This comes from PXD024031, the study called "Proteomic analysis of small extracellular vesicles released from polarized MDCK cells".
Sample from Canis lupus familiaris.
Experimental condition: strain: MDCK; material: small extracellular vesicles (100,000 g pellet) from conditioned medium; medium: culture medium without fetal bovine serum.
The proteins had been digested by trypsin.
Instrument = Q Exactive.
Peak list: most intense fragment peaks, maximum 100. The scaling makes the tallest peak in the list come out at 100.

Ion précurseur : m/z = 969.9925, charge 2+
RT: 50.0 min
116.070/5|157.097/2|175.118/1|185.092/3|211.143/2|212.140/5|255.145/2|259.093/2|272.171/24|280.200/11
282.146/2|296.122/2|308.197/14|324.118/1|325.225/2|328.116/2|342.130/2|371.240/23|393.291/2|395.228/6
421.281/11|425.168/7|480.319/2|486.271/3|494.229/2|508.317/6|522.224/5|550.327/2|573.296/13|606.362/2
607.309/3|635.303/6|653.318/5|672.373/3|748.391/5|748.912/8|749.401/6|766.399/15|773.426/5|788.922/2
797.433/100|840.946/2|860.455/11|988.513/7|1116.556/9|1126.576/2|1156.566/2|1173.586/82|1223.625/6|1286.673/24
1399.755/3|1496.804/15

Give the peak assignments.
| m/z | ion |
|---|---|
| 175.118 | y1+ |
| 272.171 | y2+ |
| 371.240 | y3+ |
| 486.271 | y4+ |
| 573.296 | y5+ |
| 672.373 | y6+ |
| 773.426 | y7+ |
| 860.455 | y8+ |
| 988.513 | y9+ |
| 1116.556 | y10+ |
| 1173.586 | y11+ |
| 1286.673 | y12+ |
| 1399.755 | y13+ |
| 1496.804 | y14+ |
| 748.912 | y14++ |
| 797.433 | y15++ |
| 840.946 | y16++ |
| 259.093 | b2+ |
| 653.318 | b6+ |
| 766.399 | b7+ |
| 255.145 | y2-NH3+ |
| 1156.566 | y11-NH3+ |
| 788.922 | y15-NH3++ |
| 328.116 | b3-H2O+ |
| 425.168 | b4-H2O+ |
| 522.224 | b5-H2O+ |
| 635.303 | b6-H2O+ |
| 748.391 | b7-H2O+ |
| 157.097 | int SP-CO |
| 185.092 | int SP |
| 211.143 | int PL |
| 282.146 | int SPP |
| 308.197 | int PPL |
| 395.228 | int SPPL |
| 421.281 | int PPLI |
| 606.362 | int PPLIGQ |

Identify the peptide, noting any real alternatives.
EESPPLIGQQSTVSDVPR
Estimated probability: 99%

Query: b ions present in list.
b2, b6 and b7.

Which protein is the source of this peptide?
Fibronectin (A0A8C0RP51), residues 708 to 725 (other genes whose proteins hold it: 2).

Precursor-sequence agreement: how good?
The theoretical m/z is 969.9920, which gives an error of +0.5 ppm.

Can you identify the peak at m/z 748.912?
The signal at m/z 748.912 corresponds to y14++, namely the last 14 residues (PLIGQQSTVSDVPR), charge 2+.